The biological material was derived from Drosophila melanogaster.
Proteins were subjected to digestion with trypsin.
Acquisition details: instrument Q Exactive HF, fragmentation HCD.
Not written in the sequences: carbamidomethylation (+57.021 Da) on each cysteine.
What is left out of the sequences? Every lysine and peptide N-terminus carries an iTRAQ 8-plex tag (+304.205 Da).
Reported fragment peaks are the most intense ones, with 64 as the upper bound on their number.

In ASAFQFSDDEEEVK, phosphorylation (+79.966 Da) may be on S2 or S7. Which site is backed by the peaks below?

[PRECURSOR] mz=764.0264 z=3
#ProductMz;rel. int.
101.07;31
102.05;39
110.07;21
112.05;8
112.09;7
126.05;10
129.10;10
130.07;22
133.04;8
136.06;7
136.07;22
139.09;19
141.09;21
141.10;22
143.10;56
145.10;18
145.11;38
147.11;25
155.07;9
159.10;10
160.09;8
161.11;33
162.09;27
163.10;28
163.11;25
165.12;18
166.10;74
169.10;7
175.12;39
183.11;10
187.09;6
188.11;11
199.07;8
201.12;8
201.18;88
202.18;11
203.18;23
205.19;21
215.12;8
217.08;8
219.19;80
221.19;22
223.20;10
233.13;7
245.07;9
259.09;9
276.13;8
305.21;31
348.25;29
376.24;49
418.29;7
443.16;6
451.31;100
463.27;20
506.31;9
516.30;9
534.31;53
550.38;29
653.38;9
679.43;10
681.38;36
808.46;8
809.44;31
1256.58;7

Localized to S7: ASAFQFS[+79.9663]DDEEEVK. Looking at b3 at 534.31, b4 at 681.38 and b5 at 809.44, the match is with S7, not with S2.

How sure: 99%
Peak assignments: y1 = 451.31 | y2 = 550.38 | y3 = 679.43 | y4 = 808.46 | b1 = 376.24 | b2 = 463.27 | b3 = 534.31 | b4 = 681.38 | b5 = 809.44 | b3-18 = 516.30 | a1 = 348.25 | a3 = 506.31 | a4 = 653.38 | imm(Q) = 101.07 | imm(E) = 102.05 | intact tag = 305.21